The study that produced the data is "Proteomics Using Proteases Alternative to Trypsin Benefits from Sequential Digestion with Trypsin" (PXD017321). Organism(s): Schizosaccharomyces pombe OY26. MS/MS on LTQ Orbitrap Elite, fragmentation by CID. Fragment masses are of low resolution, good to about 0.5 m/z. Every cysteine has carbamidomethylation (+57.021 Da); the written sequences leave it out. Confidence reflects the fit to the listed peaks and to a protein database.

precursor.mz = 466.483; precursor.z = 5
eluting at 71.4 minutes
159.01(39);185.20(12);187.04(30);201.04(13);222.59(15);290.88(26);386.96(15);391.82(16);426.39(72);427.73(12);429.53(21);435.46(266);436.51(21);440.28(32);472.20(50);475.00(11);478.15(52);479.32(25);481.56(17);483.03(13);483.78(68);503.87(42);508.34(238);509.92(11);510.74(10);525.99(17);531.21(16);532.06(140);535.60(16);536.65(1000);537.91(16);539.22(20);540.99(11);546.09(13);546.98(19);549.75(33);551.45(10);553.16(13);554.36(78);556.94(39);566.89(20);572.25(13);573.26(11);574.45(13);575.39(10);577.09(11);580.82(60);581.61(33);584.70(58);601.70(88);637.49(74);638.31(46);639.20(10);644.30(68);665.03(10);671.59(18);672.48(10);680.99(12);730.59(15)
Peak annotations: y8++ (435.46) | y15+++ (601.70) | y5-H2O+ (554.36) | a2+ (159.01) | b2+ (187.04)
Top candidate: DALVKYMRKQLLPTVKPISK
ID confidence: secure
Elemental formula: C107H186N28O27S
Theoretical neutral mass: 2327.3763 Da
Intensity explained: 16%
Source protein: Putative protein disulfide-isomerase C1F5.02 (SPAC1F5.02, Q10057)
Location: 117-136
Organism: Schizosaccharomyces pombe
Observed mass: 2327.379 Da
Residues the ladder does not order: D1-A2, L3-K5, Y6-L12, P13-K20